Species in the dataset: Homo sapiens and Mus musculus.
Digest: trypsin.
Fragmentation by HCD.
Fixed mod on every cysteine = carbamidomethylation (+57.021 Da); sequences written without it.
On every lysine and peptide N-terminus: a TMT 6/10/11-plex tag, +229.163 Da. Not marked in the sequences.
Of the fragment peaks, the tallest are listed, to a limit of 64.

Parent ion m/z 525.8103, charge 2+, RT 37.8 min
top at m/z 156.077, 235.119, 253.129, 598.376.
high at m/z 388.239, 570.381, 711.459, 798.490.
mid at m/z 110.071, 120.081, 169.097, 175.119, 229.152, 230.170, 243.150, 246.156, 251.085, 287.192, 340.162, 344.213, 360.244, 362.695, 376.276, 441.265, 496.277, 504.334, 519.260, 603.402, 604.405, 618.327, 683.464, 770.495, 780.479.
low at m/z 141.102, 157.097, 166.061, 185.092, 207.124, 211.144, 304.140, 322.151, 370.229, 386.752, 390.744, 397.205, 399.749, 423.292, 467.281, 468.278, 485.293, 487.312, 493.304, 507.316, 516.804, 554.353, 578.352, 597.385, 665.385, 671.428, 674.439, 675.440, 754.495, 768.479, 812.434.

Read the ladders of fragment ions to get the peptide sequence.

The precursor m/z of 525.8103 at charge 2+ translates to a neutral mass of 1049.606 Da.

For the y series, read from the C-terminus and start from water plus a proton (19.018):
y1 156.077: +137.059 = H
y2 253.129: +97.052 = P
y3 340.162: +87.033 = S
The gap from the last y ion to the whole peptide (MH+) is 710.45, which corresponds to a gap that this step does not resolve

b series, read from the N-terminus, beginning at a proton (1.007):
b1 287.192: +286.185 = G with the terminal +229.16
b2 388.239: +101.047 = T
b3 485.293: +97.054 = P
b4 598.376: +113.083 = L/I
b5 711.459: +113.083 = L/I
b6 798.490: +87.031 = S
Remainder from the last b ion to MH+ minus water: 234.11 = a gap that fits A + Y, or F + S, or H + P (order open)

The peptide that matches is GTPLISPH, with a calculated mass of 1049.607 Da. Note that the steps do not separate L from I.

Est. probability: 99%
Annotation: 110.071 -> H immonium | 156.077 -> y1 | 157.097 -> int(SP-CO) | 185.092 -> int(SP) | 211.144 -> int(PL) | 230.170 -> cleaved tag | 235.119 -> y2-H2O | 253.129 -> y2 | 287.192 -> b1 | 322.151 -> y3-H2O | 340.162 -> y3 | 360.244 -> a2 | 370.229 -> b2-H2O | 388.239 -> b2 | 467.281 -> b3-H2O | 485.293 -> b3 | 516.804 -> parent-H2O^2 | 570.381 -> a4 | 598.376 -> b4 | 683.464 -> a5 | 711.459 -> b5 | 770.495 -> a6 | 780.479 -> b6-H2O | 798.490 -> b6